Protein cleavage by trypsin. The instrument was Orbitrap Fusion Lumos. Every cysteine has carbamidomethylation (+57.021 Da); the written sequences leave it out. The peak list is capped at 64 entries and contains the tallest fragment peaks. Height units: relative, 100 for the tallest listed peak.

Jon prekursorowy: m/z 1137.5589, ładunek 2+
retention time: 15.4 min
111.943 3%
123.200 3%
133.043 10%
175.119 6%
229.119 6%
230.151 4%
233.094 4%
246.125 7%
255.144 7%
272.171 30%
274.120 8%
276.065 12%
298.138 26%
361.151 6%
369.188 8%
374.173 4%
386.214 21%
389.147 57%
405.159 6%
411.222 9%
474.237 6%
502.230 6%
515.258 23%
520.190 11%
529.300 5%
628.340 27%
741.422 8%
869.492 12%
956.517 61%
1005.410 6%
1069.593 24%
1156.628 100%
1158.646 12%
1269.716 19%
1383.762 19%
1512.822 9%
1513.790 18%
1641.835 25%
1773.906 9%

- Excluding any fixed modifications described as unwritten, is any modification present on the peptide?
  No modification to report.

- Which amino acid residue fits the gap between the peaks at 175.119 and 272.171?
  Delta = 97.052; match: proline (P) (residue mass 97.053).

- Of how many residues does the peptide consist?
  The peptide is 19 residues long.

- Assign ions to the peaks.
  133.043: Imm-C(cam); 175.119: y1; 229.119: b2; 246.125: internal-CL-28; 255.144: y2-17; 272.171: y2; 274.120: internal-CL; 276.065: internal-DC; 361.151: a3; 369.188: y3-17; 374.173: internal-LME; 386.214: y3; 389.147: b3; 405.159: internal-CLM; 474.237: a4; 502.230: b4; 515.258: y4; 520.190: internal-DCLM; 628.340: y5; 741.422: y6; 869.492: y7; 956.517: y8; 1005.410: b8; 1069.593: y9; 1156.628: y10; 1269.716: y11; 1383.762: y12; 1512.822: y13; 1641.835: y14

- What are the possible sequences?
  1) IDCLMEENISISQIIENPR | 0.99

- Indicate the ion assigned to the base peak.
  That peak, m/z 1156.628, is y10: the last 10 residues (SISQIIENPR), charge 1+.

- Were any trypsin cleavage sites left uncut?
  There are none.

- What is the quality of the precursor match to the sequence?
  The calculated m/z equals 1137.5589; accordingly, the error equals 0.0 ppm.

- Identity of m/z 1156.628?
  The peak at m/z 1156.628 belongs to y10, i.e. the last 10 residues (SISQIIENPR), charge 1+.